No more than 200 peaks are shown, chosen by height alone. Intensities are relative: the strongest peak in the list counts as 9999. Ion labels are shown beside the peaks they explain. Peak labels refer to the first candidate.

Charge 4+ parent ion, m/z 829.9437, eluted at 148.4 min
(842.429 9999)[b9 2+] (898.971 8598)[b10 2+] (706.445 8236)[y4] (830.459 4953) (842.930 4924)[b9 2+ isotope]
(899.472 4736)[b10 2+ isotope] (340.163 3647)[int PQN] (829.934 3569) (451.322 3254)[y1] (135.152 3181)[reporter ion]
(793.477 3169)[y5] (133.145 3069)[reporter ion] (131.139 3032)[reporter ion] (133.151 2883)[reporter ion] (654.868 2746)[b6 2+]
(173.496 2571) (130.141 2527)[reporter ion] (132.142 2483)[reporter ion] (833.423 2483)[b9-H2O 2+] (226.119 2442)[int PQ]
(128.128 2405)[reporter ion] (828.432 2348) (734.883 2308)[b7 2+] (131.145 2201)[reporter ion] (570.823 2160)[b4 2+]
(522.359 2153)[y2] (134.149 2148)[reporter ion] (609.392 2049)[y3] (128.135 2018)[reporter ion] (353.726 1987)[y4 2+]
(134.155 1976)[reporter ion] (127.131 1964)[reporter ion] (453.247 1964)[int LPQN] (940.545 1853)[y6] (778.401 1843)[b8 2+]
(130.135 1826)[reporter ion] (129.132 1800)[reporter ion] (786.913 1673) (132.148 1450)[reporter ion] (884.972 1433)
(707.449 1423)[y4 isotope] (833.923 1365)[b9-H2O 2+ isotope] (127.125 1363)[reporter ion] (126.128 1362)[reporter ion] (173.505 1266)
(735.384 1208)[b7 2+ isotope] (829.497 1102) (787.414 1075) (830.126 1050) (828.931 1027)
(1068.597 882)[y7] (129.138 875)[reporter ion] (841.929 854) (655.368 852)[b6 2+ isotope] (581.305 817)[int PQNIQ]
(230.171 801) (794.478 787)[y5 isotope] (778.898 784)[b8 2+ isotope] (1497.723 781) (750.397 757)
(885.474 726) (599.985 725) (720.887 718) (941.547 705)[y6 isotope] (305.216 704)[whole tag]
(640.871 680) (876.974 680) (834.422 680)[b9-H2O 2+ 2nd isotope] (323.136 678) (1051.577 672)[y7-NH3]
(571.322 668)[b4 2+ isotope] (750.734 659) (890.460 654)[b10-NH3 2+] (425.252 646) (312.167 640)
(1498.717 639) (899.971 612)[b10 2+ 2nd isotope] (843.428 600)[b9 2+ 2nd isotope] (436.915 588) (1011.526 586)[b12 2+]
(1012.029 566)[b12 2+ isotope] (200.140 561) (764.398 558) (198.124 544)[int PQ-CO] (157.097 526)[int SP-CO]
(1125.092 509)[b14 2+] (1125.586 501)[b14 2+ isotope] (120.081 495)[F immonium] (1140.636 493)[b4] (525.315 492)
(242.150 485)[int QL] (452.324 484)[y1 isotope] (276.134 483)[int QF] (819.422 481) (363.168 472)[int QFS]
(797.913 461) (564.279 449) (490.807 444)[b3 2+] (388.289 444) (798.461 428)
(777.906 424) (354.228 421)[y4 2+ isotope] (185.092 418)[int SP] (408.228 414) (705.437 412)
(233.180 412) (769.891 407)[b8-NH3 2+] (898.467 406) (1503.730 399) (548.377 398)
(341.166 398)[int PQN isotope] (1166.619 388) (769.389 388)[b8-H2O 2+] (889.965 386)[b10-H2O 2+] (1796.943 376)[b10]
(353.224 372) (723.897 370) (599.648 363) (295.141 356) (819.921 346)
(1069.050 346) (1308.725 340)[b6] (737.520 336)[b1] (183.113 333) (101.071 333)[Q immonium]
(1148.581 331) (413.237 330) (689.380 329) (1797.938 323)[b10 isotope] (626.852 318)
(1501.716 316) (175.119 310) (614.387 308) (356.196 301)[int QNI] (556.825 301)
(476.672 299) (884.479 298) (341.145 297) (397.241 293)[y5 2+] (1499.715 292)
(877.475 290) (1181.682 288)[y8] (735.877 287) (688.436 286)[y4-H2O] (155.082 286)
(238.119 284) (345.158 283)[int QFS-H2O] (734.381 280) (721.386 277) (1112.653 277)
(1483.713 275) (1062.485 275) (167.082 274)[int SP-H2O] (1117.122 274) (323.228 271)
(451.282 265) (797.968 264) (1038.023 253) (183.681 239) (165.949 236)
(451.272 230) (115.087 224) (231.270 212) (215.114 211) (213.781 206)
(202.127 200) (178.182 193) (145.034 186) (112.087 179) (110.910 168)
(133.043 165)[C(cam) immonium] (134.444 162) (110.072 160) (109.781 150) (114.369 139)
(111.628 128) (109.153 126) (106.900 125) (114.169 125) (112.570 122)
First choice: [TMTpro]-K[TMTpro]ENC[Carbamidomethyl]PAC[Carbamidomethyl]SQLPQNIQFSPSAK[TMTpro]
Probability: 99%
Mods: a TMTpro tag on the N-terminus, a TMTpro tag on K1, carbamidomethylation on C4, carbamidomethylation on C7 and a TMTpro tag on K21
Calculated monoisotopic mass: 3315.7526 Da
Explained intensity: 72%
Cleavages seen: 17 of 20
Protein: NEDD8-activating enzyme E1 catalytic subunit (Uba3, Q8C878)
Location: 361-381
Protein's organism: Mus musculus
Measured neutral mass: 3315.746 Da

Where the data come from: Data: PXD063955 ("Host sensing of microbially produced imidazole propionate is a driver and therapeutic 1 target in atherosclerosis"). Organism of origin: Mus musculus. Digestion was done with trypsin. For these measurements the instrument was Orbitrap Fusion and fragmentation was done by HCD.